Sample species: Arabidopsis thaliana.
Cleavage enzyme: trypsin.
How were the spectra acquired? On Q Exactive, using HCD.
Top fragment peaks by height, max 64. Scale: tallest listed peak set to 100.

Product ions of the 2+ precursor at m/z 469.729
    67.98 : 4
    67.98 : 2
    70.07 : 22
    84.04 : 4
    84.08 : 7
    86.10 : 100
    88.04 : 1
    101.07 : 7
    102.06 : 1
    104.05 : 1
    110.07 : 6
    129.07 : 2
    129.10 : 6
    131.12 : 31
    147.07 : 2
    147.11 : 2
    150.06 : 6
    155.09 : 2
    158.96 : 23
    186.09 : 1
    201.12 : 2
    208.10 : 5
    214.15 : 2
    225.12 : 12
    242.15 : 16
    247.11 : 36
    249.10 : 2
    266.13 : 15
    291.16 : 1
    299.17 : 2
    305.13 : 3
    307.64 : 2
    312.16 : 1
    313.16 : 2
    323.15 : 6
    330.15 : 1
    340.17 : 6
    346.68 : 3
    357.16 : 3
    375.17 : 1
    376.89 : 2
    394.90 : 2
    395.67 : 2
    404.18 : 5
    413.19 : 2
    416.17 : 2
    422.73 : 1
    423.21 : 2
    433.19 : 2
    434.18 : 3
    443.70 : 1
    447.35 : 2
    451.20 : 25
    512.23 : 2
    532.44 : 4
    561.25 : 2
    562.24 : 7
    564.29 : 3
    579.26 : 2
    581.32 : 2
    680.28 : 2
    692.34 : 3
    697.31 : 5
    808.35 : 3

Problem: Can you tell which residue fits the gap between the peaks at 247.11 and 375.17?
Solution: Difference 128.06, in line with glutamine (Q) (residue mass 128.06).

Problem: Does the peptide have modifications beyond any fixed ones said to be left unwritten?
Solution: None to report.

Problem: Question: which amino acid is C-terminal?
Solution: Methionine (M)

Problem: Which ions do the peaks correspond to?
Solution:
m/z 150.06: y1
m/z 247.11: y2
m/z 375.17: y3
m/z 512.23: y4
m/z 697.31: y6
m/z 413.19: y7 2+
m/z 242.15: b2
m/z 299.17: b3
m/z 564.29: b5
m/z 692.34: b6
m/z 346.68: b6 2+
m/z 357.16: y3-H2O
m/z 680.28: y6-NH3
m/z 808.35: y7-NH3
m/z 225.12: b2-NH3
m/z 214.15: a2
m/z 186.09: int. QG
m/z 266.13: int. QH
m/z 323.15: int. GQH
m/z 451.20: int. QGQH
m/z 70.07: Imm-P
m/z 84.04: Imm-Q-NH3
m/z 86.10: Imm-L/I
m/z 101.07: Imm-Q
m/z 104.05: Imm-M
m/z 110.07: Imm-H

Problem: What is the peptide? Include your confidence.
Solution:
* LQGQHQPM	0.99

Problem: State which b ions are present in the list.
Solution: b2, b3, b5 and b6.

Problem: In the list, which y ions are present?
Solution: y1, y2, y3, y4, y6 and y7.

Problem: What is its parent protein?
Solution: 2S seed storage protein 1 (AT2S1, P15457), residues 122 to 129 (other genes whose proteins hold it: 1).

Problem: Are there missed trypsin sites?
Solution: Count: 0.